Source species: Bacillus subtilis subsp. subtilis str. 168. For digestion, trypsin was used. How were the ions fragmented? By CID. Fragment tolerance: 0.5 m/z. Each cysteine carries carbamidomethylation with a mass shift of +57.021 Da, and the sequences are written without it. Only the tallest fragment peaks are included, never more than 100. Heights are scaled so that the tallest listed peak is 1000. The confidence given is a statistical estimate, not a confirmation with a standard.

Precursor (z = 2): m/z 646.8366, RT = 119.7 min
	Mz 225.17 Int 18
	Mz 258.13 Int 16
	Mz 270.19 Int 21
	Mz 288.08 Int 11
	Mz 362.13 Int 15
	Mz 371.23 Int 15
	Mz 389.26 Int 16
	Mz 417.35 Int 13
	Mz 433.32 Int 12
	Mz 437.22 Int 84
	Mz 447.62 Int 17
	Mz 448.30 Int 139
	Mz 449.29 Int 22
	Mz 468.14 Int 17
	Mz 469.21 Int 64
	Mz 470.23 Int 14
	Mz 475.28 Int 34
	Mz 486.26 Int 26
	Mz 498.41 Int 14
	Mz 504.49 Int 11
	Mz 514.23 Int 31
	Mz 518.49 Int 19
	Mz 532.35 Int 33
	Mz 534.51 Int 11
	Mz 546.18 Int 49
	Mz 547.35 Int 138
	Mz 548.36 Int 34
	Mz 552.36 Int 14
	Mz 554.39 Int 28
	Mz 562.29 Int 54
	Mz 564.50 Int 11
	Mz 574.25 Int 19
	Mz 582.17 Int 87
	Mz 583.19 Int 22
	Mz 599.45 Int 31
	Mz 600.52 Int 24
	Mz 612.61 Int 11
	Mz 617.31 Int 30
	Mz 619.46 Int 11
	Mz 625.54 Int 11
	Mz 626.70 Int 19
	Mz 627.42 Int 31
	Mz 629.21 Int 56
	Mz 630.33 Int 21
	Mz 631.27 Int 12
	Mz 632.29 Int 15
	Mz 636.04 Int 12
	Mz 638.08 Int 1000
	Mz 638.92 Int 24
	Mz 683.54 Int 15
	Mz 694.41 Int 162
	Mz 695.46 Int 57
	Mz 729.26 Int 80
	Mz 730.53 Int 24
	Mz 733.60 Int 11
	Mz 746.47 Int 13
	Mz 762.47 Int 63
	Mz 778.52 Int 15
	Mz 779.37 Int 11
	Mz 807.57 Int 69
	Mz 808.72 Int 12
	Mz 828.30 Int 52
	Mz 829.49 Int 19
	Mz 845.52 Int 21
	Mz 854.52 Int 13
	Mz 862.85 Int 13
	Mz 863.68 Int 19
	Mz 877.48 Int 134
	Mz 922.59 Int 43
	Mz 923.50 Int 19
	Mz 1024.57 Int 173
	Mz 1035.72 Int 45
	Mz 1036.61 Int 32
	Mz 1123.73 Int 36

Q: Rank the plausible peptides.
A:
1. QELDLFVCLR	confident

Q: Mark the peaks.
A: 270.19 is y2-H2O, 448.30 is y3, 449.29 is y3 iso1, 469.21 is b4-NH3, 470.23 is b4-NH3 iso1, 486.26 is b4, 547.35 is y4, 548.36 is y4 iso1, 599.45 is b5, 638.08 is precursor-H2O++, 694.41 is y5, 695.46 is y5 iso1, 807.57 is y6, 808.72 is y6 iso1, 845.52 is b7, 922.59 is y7, 923.50 is y7 iso1, 1035.72 is y8, 1036.61 is y8 iso1

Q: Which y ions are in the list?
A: y3, y4, y5, y6, y7 and y8.

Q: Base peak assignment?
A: m/z 638.08 is labelled precursor-H2O++, which refers to the whole peptide after loss of water.